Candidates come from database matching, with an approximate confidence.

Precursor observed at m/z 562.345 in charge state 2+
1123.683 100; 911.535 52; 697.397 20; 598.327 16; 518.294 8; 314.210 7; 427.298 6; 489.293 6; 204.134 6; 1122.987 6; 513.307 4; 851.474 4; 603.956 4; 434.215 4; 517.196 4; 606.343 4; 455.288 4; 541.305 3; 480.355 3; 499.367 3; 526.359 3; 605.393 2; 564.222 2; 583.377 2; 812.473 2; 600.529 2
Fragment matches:
| m/z | ion |
|---|---|
| 541.305 | y5 |
| 598.327 | y6 +G |
| 697.397 | y7 +V |
| 911.535 | y8 +K[+86.0368] |
| 427.298 | b3 +VIK[+86.0368] |
| 526.359 | b4 +V |
| 583.377 | b5 +G |
| 489.293 | b9 2+ |
| 1123.683 | precursor |
Call: VIK[+86.0368]VGVASHK
Confidence in the match: 0.90
Modifications: hydroxyisobutyrylation on K3
Chemical formula: C51H90N14O14
Theoretical neutral mass: 1122.6761 Da
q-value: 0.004

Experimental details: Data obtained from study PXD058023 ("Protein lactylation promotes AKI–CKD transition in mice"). Source organism: Mus musculus. Sample conditions: material: kidney. Proteolysis was carried out with trypsin. MS instrument: timsTOF Pro. Fragments with a clear isotope pattern were recalculated as singly charged ions.